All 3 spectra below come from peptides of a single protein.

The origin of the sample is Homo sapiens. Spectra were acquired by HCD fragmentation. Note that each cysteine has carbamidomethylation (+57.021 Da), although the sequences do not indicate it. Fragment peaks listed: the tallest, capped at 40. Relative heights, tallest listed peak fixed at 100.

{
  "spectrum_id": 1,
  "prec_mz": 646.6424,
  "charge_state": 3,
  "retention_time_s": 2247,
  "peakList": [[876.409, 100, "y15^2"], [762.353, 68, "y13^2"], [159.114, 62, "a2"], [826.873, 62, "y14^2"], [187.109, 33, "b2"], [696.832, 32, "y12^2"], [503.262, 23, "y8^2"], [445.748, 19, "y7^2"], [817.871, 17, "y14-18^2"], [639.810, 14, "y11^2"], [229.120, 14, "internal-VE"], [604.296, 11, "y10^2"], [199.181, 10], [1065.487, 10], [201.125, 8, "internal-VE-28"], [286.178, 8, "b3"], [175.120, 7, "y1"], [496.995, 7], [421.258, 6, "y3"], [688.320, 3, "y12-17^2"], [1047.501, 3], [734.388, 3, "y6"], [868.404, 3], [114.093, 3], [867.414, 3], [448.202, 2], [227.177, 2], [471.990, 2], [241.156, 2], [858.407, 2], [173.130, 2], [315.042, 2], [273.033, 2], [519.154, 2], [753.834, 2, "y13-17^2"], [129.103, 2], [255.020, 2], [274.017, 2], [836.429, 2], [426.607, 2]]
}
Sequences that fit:
* SVVEMNASDDRSPEVFR (firm, 99%)

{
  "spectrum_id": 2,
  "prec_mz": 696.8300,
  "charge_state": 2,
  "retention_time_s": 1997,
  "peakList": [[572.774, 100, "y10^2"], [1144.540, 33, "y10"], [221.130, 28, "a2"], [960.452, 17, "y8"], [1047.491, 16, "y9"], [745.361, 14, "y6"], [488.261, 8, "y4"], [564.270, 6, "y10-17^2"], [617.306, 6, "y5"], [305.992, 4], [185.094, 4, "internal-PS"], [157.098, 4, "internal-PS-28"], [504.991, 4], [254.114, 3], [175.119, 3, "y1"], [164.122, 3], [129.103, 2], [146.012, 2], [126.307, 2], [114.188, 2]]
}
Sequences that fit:
* TFPSSQQEAQNR (firm, 99%)

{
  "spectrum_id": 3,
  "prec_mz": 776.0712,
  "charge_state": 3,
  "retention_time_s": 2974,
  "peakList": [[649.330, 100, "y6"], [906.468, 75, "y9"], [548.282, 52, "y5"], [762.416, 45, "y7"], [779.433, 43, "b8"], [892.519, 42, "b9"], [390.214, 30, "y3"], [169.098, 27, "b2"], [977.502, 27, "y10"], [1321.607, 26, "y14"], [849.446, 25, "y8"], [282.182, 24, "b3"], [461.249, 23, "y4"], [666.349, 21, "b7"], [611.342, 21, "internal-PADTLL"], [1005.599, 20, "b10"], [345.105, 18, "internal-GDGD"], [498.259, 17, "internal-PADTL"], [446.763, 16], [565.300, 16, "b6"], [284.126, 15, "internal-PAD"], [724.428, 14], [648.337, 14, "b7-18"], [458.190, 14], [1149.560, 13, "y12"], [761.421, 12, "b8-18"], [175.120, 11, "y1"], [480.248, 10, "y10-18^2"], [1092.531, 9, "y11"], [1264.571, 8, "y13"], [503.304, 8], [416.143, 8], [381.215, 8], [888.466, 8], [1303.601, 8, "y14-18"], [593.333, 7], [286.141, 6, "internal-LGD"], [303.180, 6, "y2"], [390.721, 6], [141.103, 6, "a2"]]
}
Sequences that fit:
* PALPADTLLLGDGDAGSLTSASQR (firm, 99%)

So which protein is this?
Chromosome transmission fidelity protein 18 homolog (CHTF18, Q8WVB6).

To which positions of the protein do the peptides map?
SVVEMNASDDRSPEVFR (394-410), PALPADTLLLGDGDAGSLTSASQR (608-631), TFPSSQQEAQNR (718-729).

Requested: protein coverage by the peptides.
Residues covered: 53; residues in the protein: 975; coverage: 5%.